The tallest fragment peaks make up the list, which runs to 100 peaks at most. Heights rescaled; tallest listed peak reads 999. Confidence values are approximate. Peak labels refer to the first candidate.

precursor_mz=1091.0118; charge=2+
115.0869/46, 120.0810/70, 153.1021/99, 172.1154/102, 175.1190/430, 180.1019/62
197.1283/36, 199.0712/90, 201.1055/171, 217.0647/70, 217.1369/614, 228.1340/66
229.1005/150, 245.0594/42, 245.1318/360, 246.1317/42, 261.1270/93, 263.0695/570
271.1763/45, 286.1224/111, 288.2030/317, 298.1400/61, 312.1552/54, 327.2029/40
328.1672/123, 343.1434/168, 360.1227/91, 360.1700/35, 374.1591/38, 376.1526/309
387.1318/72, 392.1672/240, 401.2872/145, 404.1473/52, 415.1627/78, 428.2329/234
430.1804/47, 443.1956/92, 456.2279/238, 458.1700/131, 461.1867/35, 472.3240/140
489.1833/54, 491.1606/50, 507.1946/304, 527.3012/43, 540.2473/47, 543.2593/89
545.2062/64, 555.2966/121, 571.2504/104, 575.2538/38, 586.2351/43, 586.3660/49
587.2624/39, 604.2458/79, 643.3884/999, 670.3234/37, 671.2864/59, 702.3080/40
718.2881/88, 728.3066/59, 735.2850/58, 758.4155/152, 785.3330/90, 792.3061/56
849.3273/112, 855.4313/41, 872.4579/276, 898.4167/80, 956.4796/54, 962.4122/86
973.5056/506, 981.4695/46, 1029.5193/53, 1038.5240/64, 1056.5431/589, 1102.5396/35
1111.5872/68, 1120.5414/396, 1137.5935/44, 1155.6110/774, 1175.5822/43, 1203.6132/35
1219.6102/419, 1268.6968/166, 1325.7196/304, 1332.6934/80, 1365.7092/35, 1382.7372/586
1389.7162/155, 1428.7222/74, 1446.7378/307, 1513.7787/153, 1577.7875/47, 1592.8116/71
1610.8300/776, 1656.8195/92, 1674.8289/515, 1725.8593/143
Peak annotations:
175.12	y1
288.20	y2
401.29	y3
472.32	y4
586.37	y5
643.39	y6
758.42	y7
872.46	y8
973.51	y9
1120.54	y10
1219.61	y11
1332.69	y12
1389.72	y13
1446.74	y14
1577.79	y15
1674.83	y16
245.13	b2
392.17	b3
507.19	b4
604.25	b5
735.29	b6
792.31	b7
849.33	b8
962.41	b9
271.18	y2-NH3
855.43	y8-NH3
956.48	y9-NH3
1056.54	y10-CH4SO
1102.54	y10-H2O
1155.61	y11-CH4SO
1268.70	y12-CH4SO
1325.72	y13-CH4SO
1382.74	y14-CH4SO
1428.72	y14-H2O
1513.78	y15-CH4SO
1610.83	y16-CH4SO
1656.82	y16-H2O
1725.86	y17-CH4SO
328.17	b3-CH4SO
374.16	b3-H2O
443.20	b4-CH4SO
489.18	b4-H2O
540.25	b5-CH4SO
586.24	b5-H2O
671.29	b6-CH4SO
728.31	b7-CH4SO
785.33	b8-CH4SO
898.42	b9-CH4SO
217.14	a2
201.11	internal PM-CO
228.13	internal GGI
229.10	internal PM
261.13	internal LM[Oxidation]
263.07	internal M[Oxidation]D
286.12	internal PMG
327.20	internal GGIV
343.14	internal PMGG
360.12	internal M[Oxidation]DP
376.15	internal LM[Oxidation]D
456.23	internal PMGGI
491.16	internal M[Oxidation]DPM
555.30	internal PMGGIV
Putative peptide: MLM[Oxidation]DPMGGIVM[Oxidation]TNDGNAILR (moderate) / M[Oxidation]LMDPMGGIVM[Oxidation]TNDGNAILR (very low)
The fragments leave the site open.
Observed mass: 2180.009 Da

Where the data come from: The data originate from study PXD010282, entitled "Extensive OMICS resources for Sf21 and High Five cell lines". Species in the dataset: Spodoptera frugiperda and Trichoplusia ni. Proteogenomic resource study building genome assemblies and gene predictions for the insect cell lines Sf21 (Spodoptera frugiperda) and High Five (Trichoplusia ni). Deep proteomes of each cell line were acquired to validate predicted genes; there is no experimental treatment. Recorded for this sample: strain: Sf21; material: cells; extract: tryptic peptides, high pH reversed-phase prefractionated; method: MaxQuant Andromeda peak list, HCD FTMS. The sample was digested using trypsin. Where isotope peaks gave a fragment's charge, it was converted to its singly charged m/z.